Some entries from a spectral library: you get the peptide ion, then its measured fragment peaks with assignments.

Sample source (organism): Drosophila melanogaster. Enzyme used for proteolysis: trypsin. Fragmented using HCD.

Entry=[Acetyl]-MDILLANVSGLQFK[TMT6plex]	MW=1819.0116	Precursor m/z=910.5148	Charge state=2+
           peak_mz relative abundance         Annotation
           103.108                  9
           106.106                  9
           106.111                  8
           106.112                  8
           106.114                  9
           115.625                  9
           120.733                 13
           122.011                  8
           124.220                  9
           133.053                  9
           138.594                 14
           148.527                  9
           160.739                  9
           164.727                 10
           174.059                 34                 b1
           175.478                  9
           177.013                  9
           193.554                  9
           198.300                 10
           201.123                 23
           204.047                 10
           212.514                 20
           212.526                 32
           212.532                 57
           212.537                 17
           219.809                 11
           224.502                 12
           229.118                 10
           230.170                 52            tag ion
           256.464                  9
           259.913                  9
           268.339                  9
           271.123                 10
           289.085                 53                 b2
           301.982                 15
           309.244                  9
           340.455                 10
           345.197                 12
           374.175                 59                 a3
           376.276                 19                 y1
           402.169                100                 b3
           500.236                 10
           515.253                 29                 b4
           523.345                 15                 y2
           634.881                  9
           651.405                 17                 y3
           845.124                 10
           879.445                 10
           908.539                 19                 y6
          1033.174                 11
          1061.587                 11
          1474.827                 11
          1616.321                 10
How sure: 99%